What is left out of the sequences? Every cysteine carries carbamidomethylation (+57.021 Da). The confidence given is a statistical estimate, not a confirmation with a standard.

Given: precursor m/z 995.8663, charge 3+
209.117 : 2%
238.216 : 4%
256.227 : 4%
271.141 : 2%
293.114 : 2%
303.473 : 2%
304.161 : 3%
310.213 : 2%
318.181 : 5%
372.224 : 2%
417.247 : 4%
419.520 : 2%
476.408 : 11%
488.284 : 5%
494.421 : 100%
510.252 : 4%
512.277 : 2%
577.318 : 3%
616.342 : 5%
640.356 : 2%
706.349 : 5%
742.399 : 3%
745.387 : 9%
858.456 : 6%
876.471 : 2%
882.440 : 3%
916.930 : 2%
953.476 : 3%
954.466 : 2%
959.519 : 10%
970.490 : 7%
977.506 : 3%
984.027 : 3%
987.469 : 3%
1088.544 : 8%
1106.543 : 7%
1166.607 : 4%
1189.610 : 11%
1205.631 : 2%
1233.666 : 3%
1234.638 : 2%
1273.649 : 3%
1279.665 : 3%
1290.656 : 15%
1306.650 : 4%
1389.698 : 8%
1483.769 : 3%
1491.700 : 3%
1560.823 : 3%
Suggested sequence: GIAQAGNTTGVPVIFGIVTTETIEQAIER
Probability correct: 99%
Formula: C131H217N35O44; Calculated mass: 2984.5819 Da; Mass error: -1.6 ppm; Bond coverage: 14 of 28; Organism: Bacillus atrophaeus; Measured neutral mass: 2984.577 Da
Ion assignments: 304.16 is y2; 417.25 is y3; 488.28 is y4; 616.34 is y5; 745.39 is y6; 858.46 is y7; 959.52 is y8; 1088.54 is y9; 1189.61 is y10; 1290.66 is y11; 1389.70 is y12; 970.49 is b11; 1166.61 is b13; 1483.77 is b16; 1273.65 is y11-NH3; 953.48 is b11-NH3; 271.14 is internal-AQA; 310.21 is internal-PVI; 318.18 is internal-IFG

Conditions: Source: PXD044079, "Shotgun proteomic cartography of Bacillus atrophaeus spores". Sample species: Bacillus atrophaeus ATCC 9372. Enzyme used for proteolysis: trypsin. The instrument used was Q Exactive HF.